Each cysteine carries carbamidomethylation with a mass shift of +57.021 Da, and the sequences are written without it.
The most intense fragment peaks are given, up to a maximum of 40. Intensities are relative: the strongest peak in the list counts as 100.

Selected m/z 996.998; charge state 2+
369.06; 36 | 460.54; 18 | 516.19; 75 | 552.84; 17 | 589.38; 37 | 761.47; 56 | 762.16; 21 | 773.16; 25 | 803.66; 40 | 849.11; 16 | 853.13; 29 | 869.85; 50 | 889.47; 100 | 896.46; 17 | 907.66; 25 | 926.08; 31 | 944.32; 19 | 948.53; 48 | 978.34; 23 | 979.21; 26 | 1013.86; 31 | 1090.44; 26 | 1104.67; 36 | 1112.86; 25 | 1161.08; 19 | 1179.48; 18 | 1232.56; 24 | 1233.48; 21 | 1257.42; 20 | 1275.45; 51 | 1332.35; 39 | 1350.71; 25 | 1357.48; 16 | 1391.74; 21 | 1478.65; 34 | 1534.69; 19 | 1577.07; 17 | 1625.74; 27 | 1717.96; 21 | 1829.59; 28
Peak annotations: 460.54 (y4); 589.38 (y5 +E); 761.47 (y7 +TA); 1104.67 (y11); 552.84 (y11++); 1275.45 (y13 +GN); 869.85 (y17++); 926.08 (y18++ +L); 369.06 (b3 +[Carbamyl]-VLL); 516.19 (b4 +F); 1232.56 (b12); 1717.96 (b17); 889.47 (y9 or b8); 1233.48 (b12 isotope)
Peptide: [Carbamyl]-VLLFSDGNSQGATAEAIEK, 90%
Modified residues: carbamylation on the N-terminus
Elemental formula: C85H137N23O32
Monoisotopic mass: 1991.9800 Da
Bond coverage: 10 of 18
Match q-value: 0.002
Source protein: Collagen alpha-1(VI) chain (Col6a1, Q04857)
Position in protein: 936-954
Organism: Mus musculus
Observed mass: 1991.981 Da
Order taken from the database: S5-D6, G7-N8, S9-A12, T13-A14, A16-I17, E18-K19

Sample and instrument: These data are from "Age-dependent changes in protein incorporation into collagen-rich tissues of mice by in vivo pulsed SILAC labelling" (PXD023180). The sample is from Mus musculus. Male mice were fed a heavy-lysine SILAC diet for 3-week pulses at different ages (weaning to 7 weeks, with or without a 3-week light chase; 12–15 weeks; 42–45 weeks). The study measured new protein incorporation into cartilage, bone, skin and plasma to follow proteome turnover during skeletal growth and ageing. Bone/cartilage: DTT/IAA, 4 M GuHCl, trypsin; plasma and cryomilled skin: urea/SDS extraction, methanol/chloroform precipitation, trypsin; C18 SPE. Nano-LC (50 cm EASY-Spray, 60 min gradient) on Orbitrap Fusion Lumos or Q Exactive HF. Experimental condition: treatment: pulsed SILAC heavy lysine diet. The sample was digested using trypsin. The method of fragmentation was CID. MS2 resolution: low (0.5 m/z tolerance).